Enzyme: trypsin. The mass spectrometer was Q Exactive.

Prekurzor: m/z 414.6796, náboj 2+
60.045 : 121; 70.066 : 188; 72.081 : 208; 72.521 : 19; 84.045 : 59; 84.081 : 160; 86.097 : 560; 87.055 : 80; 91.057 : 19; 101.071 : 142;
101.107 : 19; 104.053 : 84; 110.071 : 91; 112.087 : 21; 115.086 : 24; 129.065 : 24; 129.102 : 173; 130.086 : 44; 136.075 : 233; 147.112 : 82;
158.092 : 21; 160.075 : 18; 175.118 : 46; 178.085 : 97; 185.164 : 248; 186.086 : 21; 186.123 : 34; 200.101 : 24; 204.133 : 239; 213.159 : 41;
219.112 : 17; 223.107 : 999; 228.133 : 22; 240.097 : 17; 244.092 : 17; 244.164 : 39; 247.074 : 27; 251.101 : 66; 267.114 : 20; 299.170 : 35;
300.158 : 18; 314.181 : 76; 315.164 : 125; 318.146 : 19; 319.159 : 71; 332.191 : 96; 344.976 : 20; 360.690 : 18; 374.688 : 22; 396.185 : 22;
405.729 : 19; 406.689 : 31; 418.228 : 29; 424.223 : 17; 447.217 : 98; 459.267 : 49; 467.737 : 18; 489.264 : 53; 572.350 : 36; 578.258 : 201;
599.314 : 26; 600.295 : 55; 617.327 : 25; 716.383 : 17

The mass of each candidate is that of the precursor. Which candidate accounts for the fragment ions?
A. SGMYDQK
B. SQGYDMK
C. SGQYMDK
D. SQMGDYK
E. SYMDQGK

E, sequence SYMDQGK. Series b and y, matched ions: 1 for A, 1 for B, 1 for C, 1 for D and 6 for E.

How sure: near certain
Marked peaks: 147.112: y1, 204.133: y2, 332.191: y3, 447.217: y4, 578.258: y5, 251.101: b2, 129.102: y1-H2O, 130.086: y1-NH3, 186.123: y2-H2O, 314.181: y3-H2O, 315.164: y3-NH3, 60.045: a1, 223.107: a2, 158.092: QG-CO internal, 186.086: QG internal, 244.092: DQ internal, 247.074: MD internal, 84.045: immonium Q-NH3, 84.081: immonium K-NH3, 101.071: immonium Q, 101.107: immonium K, 104.053: immonium M, 136.075: immonium Y
Likely co-fragmented peptide: IVQAVDGK (2+), giving 213.159: b2, 319.159: y3, 418.228: y4, 489.264: y5, 617.327: y6